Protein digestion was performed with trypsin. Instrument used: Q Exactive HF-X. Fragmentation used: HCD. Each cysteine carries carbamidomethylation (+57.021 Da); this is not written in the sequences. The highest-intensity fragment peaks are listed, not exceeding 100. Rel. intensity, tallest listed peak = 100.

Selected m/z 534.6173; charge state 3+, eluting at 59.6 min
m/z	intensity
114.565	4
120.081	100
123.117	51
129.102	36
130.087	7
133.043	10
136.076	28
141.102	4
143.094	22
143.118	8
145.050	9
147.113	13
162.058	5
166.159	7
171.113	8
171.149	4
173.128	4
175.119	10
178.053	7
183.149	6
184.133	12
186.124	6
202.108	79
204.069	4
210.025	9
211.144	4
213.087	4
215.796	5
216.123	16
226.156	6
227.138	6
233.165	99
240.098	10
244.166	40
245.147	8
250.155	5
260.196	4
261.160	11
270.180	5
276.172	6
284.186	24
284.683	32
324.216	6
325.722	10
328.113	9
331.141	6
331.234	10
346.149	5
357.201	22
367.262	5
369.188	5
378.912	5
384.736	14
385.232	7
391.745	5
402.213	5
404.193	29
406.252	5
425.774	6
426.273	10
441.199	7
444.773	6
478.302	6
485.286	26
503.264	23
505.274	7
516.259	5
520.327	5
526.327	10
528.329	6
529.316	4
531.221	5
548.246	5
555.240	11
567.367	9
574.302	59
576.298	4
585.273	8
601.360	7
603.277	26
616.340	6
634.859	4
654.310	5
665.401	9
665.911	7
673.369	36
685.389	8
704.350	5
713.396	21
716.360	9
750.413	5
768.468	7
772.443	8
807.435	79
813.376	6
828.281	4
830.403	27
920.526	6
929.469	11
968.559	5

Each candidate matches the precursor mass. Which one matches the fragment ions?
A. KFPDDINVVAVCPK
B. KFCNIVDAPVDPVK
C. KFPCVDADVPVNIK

Candidate A, KFPDDINVVAVCPK. Matches (b and y ions) = 12 for A, 2 for B and 3 for C.

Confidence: firm
Marked peaks:
120.081,immonium F
129.102,y1-H2O
130.087,y1-NH3
133.043,immonium C(cam)
147.113,y1
226.156,y2-H2O
227.138,y2-NH3
244.166,y2
270.180,VVA internal
276.172,b2
328.113,PDD internal
331.141,AVC internal
404.193,y3
426.273,INVV internal
441.199,PDDI internal
503.264,y4
555.240,PDDIN internal
574.302,y5
603.277,b5
654.310,PDDINV internal
673.369,y6
716.360,b6
772.443,y7
813.376,b7-NH3
830.403,b7
929.469,b8
Further peaks fit a co-eluting peptide: FIGSNAFALK, 2+, precursor 534.30. Ions: y2 260.196, b2 261.160, y3 331.234, y4 478.302, y7 750.413, y8 807.435, y9 920.526